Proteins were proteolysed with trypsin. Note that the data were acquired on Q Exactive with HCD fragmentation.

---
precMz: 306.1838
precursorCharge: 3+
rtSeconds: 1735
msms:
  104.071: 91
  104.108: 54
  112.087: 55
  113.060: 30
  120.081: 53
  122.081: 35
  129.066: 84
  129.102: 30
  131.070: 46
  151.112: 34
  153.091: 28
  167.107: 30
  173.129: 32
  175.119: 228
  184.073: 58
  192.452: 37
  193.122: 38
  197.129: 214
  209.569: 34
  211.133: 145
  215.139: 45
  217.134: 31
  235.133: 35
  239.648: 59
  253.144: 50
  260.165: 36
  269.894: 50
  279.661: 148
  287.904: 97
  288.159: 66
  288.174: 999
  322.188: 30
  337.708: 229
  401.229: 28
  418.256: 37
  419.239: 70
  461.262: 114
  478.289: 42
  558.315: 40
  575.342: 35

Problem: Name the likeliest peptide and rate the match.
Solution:
1. EIVPFRR	0.95

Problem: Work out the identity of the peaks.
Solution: 288.17: y4(2+); 337.71: y5(2+); 175.12: y1; 197.13: internal VP; 279.66: y4-NH3(2+); 461.26: y3-NH3; 239.65: y3(2+); 112.09: imm(R-NH3); 120.08: imm(F); 215.14: a2; 478.29: y3; 558.32: y4-NH3; 192.45: y4(3+); 575.34: y4; 401.23: internal PFR